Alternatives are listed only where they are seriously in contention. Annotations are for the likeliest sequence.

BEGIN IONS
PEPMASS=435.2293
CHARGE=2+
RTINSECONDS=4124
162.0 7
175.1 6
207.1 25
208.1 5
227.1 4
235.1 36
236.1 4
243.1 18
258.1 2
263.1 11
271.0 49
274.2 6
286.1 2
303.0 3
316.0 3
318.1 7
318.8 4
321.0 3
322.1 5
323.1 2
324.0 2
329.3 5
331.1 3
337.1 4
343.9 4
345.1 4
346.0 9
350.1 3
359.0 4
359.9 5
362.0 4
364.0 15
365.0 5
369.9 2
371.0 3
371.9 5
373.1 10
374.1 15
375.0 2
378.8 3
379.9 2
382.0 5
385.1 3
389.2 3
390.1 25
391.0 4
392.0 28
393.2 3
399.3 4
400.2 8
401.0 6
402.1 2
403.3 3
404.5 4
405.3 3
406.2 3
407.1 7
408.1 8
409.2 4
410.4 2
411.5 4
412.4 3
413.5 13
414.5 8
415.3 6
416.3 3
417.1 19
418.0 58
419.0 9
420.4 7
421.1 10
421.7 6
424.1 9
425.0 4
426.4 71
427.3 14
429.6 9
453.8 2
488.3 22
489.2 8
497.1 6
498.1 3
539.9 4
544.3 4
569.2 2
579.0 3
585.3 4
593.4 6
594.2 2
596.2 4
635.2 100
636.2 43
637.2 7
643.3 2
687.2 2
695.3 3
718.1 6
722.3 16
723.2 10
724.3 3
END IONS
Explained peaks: y5 635.2, precursor-H2O^2+ 426.4, y5 13C 636.2, b2 235.1, a2 207.1, y4 488.3, y6 722.3, b3-H2O 364.0, y3 373.1, y4 13C 489.2, y2 274.2, b4 497.1, y1 175.1, b3-H2O 13C 365.0, b5 596.2, b6 695.3
Call: FSFDVVR
Match probability: 0.99
Mods: none
Calculated monoisotopic mass: 868.4443 Da
Mass error: -0.3 ppm
Backbone bonds with an ion: 6 of 6
Observed mass: 868.444 Da
Residues whose order the peaks leave open: none

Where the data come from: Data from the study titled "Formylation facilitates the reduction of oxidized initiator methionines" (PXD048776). The specimen is from Escherichia coli. The study asks how formylation or acetylation of initiator methionines affects their oxidation and their enzymatic reduction by methionine sulfoxide reductases. These two runs appear to be in vitro assays of a formylated MobB N-terminal substrate reduced by MsrA or by MsrB. Experimental condition: method: C18 nanoLC, Orbitrap Fusion Lumos, positive mode, DDA CID. Proteins were proteolysed with trypsin. The fragments were produced by CID. Fragment tolerance: 0.5 m/z.